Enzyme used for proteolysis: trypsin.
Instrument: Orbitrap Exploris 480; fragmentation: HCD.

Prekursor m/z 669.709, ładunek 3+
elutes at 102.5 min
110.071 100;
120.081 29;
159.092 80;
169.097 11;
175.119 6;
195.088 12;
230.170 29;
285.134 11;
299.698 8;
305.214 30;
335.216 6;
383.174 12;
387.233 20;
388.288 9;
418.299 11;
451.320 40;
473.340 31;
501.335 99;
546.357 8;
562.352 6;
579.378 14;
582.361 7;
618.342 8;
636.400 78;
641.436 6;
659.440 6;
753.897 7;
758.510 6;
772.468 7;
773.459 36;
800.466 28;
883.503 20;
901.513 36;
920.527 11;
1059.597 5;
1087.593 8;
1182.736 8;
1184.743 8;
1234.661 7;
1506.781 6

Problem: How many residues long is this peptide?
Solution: Residues: 12.

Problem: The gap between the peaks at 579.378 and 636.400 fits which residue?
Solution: A gap of 57.022 fits glycine (G), residue mass 57.021.

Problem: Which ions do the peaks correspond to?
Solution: y1 451.320, y2 579.378, y3 636.400, y4 773.459, y4^2+ 387.233, y5 920.527, y10 1506.781, y10^2+ 753.897, b2 501.335, b5 800.466, b6 901.513, b7 1087.593, b8 1234.661, y2-NH3 562.352, b6-H2O 883.503, a2 473.340, a5 772.468, a7 1059.597, int. PA 169.097, int. HG 195.088, int. FH 285.134, imm H 110.071, imm F 120.081, imm W 159.092, intact tag 305.214

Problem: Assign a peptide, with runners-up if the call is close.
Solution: [TMTpro]-PVPAMTWFHGQK[TMTpro]
Match confidence: very strong
Other possibilities: none in contention

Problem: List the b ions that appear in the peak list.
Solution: b2, b5, b6, b7 and b8.

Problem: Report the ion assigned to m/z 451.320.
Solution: m/z 451.320 is labelled y1, which refers to the last residue (K), charge 1+.